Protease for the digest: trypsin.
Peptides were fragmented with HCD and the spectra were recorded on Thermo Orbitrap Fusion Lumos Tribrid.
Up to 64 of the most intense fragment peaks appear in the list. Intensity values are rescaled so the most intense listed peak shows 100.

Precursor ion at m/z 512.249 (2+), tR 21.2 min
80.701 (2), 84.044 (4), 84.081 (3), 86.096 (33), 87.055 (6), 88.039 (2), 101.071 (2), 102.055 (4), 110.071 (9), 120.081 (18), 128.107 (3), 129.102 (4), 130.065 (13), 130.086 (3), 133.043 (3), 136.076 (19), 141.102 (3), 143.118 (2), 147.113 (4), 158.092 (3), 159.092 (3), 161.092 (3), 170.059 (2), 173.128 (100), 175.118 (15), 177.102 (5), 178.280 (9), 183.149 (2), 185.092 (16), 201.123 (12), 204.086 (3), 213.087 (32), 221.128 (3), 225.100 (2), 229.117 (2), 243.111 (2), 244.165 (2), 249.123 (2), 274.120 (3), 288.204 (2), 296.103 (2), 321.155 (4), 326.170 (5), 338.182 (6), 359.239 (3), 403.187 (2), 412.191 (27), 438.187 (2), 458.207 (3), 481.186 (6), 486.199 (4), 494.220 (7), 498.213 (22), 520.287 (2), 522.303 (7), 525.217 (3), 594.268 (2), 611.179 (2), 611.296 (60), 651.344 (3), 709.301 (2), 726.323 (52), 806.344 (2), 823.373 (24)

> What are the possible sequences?
SLPDIC(+57.02)YR (prob. 0.99)

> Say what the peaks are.
86.096 (L/I immonium), 88.039 (D immonium), 133.043 (C(cam) immonium), 136.076 (Y immonium), 158.092 (y1-NH3), 173.128 (a2), 175.118 (y1), 185.092 (internal PD-CO), 201.123 (b2), 213.087 (internal PD), 229.117 (internal DI), 274.120 (internal IC(+57.02)), 321.155 (y2-NH3), 326.170 (internal LPD), 338.182 (y2), 403.187 (y6-H2O²⁺), 412.191 (y6²⁺), 481.186 (y3-NH3), 486.199 (internal PDIC(+57.02)), 498.213 (y3), 594.268 (y4-NH3), 611.296 (y4), 709.301 (y5-NH3), 726.323 (y5), 806.344 (y6-NH3), 823.373 (y6)

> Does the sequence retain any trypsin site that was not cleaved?
The peptide contains none.

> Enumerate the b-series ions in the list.
b2.

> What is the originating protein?
CCHC-type zinc finger nucleic acid binding protein (CNBP, P62633), residues 49 to 56.